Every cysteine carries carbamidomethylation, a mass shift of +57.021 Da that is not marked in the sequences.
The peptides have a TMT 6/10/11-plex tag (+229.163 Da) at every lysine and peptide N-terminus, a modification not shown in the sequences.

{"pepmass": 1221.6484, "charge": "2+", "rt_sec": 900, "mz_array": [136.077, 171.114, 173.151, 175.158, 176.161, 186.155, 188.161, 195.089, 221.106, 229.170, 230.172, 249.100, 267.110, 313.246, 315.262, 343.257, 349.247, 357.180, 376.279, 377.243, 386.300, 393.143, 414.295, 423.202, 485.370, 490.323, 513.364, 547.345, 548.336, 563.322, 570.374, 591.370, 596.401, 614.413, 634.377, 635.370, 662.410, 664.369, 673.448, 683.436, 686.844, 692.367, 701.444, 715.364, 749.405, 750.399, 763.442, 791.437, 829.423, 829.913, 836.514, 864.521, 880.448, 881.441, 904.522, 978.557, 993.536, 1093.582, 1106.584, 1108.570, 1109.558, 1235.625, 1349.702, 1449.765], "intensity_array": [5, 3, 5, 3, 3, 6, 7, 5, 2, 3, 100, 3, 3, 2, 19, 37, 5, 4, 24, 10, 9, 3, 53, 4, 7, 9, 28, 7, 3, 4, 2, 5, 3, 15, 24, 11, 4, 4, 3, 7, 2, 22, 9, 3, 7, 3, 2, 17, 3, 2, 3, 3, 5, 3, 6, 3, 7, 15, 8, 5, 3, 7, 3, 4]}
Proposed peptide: LAVTSYNDIQDLMDSGNK
Chance of being right: 99%
Also possible: none
PTMs: only the fixed ones
Calculated mass: 2441.2514 Da
Precursor error: +12.6 ppm
Share of listed intensity explained: 70%
Residues whose order the peaks leave open: Y6-N7, I9-Q10
Ions assigned: Y immonium at 136.077; internal AV at 171.114; cleaved tag at 230.172; a1 at 315.262; b1 at 343.257; internal DIQ at 357.180; y1 at 376.279; a2 at 386.300; internal YND at 393.143; b2 at 414.295; a3 at 485.370; y2 at 490.323; b3 at 513.364; y3 at 547.345; b4-18 at 596.401; b4 at 614.413; y4 at 634.377; a5 at 673.448; b5-18 at 683.436; b5 at 701.444; y5 at 749.405; y6 at 880.448; b7 at 978.557; y7 at 993.536; b8 at 1093.582; y8 at 1108.570; y10 at 1349.702; b11 at 1449.765

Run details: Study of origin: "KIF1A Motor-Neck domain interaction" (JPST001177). Species sampled: Sus scrofa. Digested with trypsin. Fragment spectra were generated by HCD and measured on LTQ Orbitrap Velos.